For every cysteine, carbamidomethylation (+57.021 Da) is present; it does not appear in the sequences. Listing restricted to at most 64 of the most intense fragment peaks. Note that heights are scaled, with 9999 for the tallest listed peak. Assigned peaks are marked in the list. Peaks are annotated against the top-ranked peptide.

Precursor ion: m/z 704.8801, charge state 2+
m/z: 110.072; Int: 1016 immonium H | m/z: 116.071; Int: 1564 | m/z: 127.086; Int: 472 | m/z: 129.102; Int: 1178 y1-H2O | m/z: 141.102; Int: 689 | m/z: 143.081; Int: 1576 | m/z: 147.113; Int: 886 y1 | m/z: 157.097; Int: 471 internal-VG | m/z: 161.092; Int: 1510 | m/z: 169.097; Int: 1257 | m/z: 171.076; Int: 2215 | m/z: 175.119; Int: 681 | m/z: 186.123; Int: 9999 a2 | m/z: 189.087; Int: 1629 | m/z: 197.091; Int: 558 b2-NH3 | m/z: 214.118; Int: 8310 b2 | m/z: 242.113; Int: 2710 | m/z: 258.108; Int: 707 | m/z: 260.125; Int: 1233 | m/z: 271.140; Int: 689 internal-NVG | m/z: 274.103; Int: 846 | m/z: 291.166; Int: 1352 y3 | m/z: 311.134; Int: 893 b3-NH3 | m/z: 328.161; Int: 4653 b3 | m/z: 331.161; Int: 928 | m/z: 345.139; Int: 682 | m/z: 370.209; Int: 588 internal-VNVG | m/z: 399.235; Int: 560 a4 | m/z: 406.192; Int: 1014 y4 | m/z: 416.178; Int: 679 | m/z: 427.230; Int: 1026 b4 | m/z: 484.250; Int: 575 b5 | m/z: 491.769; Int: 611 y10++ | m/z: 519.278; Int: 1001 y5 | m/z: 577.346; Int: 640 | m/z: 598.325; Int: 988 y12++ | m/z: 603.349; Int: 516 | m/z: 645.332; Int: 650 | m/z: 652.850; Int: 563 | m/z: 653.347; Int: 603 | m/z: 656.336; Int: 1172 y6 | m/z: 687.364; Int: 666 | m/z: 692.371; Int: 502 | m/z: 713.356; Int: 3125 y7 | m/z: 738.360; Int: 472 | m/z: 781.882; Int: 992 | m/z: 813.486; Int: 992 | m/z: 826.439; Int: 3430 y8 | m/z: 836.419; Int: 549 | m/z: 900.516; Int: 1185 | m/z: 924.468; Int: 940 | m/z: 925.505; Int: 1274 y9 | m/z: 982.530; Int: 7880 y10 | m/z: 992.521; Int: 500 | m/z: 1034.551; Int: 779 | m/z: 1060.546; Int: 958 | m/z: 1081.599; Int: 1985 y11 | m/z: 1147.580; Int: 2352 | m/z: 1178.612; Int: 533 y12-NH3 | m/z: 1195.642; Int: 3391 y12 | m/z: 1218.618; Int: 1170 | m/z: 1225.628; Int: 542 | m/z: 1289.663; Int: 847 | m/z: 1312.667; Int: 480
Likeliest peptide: NVNVGVLGHIDSGK [high]
Modifications: none
Calculated mass: 1407.7470 Da
Mass error: -1.0 ppm
Backbone bonds with an ion: 11 of 13
From protein: Selenocysteine-specific elongation factor (EEFSEC, P57772)
Position in protein: 7-20
Taxon: Homo sapiens
Measured neutral mass: 1407.746 Da
Order not shown by the fragments: N1-V2, S12-G13

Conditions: In terms of species, the sample is from Homo sapiens. Recorded for this sample: run type: fraction series; strain: Hep3B; material: cells; health: hepatocellular carcinoma; method: Q Exactive, data-dependent LC-MS/MS; fraction: fraction 6. Fragmentation: HCD.